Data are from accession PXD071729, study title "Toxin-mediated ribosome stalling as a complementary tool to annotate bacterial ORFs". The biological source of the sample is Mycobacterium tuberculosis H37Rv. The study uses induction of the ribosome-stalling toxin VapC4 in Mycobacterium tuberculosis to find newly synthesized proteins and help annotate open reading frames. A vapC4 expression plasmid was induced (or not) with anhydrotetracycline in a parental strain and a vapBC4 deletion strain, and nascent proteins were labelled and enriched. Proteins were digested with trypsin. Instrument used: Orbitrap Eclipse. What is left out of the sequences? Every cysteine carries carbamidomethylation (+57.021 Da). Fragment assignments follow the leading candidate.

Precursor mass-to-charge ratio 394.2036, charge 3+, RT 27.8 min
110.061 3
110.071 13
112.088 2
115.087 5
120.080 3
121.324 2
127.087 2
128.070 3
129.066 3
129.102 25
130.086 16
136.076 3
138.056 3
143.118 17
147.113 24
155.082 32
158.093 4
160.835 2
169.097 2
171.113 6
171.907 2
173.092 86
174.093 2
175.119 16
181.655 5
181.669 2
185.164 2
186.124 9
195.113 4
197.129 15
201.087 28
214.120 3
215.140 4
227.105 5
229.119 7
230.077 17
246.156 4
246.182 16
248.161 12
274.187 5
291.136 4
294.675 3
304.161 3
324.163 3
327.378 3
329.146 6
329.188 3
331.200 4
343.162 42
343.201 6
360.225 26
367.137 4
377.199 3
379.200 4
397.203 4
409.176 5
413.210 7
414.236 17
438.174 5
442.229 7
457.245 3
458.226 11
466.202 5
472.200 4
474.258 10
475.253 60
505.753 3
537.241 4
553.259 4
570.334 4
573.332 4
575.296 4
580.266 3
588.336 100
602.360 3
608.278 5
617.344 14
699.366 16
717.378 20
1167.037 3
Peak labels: 147.11 y1 | 248.16 y2 | 377.20 y3 | 474.26 y4 | 573.33 y5 | 413.21 y7(2+) | 505.75 y10(2+) | 171.11 b2 | 608.28 b7 | 129.10 y1-18 | 130.09 y1-17 | 229.12 y4-17(2+) | 458.23 b10-18(2+) | 143.12 a2 | 110.07 imm(H)
Top candidate: VAAGGHDVPETK
Match probability: 99%
Modified residues: none
Molecular formula: C50H81N15O18
Monoisotopic mass: 1179.5884 Da
Backbone bonds with an ion: 7 of 11
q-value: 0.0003
From protein: UDP-N-acetylglucosamine kinase (Rv0366c, O53701)
Residues: 117-128
Order not shown by the fragments: V1-A2, A3-G5, H6-D7
Probably mixed in: AEIDNVK (2+, m/z 394.71): 201.09 b2 | 246.18 y2 | 360.23 y3 | 475.25 y4 | 588.34 y5 | 717.38 y6